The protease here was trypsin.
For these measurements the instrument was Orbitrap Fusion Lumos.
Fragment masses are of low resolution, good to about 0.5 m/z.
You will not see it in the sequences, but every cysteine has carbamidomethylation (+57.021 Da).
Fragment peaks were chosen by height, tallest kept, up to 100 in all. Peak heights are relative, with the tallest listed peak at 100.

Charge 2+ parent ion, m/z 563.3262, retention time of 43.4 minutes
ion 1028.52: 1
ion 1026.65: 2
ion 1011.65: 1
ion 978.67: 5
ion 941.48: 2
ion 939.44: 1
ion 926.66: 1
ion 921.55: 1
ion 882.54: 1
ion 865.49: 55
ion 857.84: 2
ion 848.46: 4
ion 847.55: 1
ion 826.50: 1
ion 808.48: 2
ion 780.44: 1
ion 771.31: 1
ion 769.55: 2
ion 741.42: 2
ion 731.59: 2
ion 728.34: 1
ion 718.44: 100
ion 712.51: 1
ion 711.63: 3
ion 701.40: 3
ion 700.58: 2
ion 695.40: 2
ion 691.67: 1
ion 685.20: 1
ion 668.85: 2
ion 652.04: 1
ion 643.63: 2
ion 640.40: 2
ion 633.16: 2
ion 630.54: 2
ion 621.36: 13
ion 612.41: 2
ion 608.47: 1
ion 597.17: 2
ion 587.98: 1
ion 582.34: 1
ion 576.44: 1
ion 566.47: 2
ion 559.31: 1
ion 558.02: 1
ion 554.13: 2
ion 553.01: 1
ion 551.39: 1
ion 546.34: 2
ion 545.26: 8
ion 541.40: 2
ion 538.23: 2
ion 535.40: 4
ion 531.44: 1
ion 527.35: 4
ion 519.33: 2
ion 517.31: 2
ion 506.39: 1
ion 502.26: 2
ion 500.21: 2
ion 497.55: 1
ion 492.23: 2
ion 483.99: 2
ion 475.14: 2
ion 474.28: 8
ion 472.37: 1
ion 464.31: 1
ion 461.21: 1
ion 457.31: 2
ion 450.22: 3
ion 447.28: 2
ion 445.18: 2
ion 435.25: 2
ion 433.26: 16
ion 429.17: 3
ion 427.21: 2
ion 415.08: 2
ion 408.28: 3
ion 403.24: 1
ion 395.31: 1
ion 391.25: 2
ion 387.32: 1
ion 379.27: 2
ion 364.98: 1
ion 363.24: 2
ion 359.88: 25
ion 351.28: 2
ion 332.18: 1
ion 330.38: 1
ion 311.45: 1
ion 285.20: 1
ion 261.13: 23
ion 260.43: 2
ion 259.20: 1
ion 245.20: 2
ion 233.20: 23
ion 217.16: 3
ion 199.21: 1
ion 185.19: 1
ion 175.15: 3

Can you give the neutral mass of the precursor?
1124.638 Da, where the mass equals 2 times (m/z − 1.00728).

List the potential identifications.
FLFPFSLVR (confidence 0.99)

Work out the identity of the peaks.
y6 718.44, y7 865.49, y6++ 359.88, b2 261.13, a2 233.20, y7++ 433.26, y5 621.36, y4 474.28, y8 978.67, y7-NH3 848.46, b3 408.28, y1 175.15, y6-NH3 701.40, y4 iso1 475.14, y4-NH3 457.31

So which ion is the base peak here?
m/z 718.44 represents y6, namely the last 6 residues (PFSLVR), charge 1+.

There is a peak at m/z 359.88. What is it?
The peak at m/z 359.88 is the ion y6++, which here means the last 6 residues (PFSLVR), charge 2+.

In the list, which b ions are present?
b2 and b3.

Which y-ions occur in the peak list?
y1, y4, y5, y6, y7 and y8.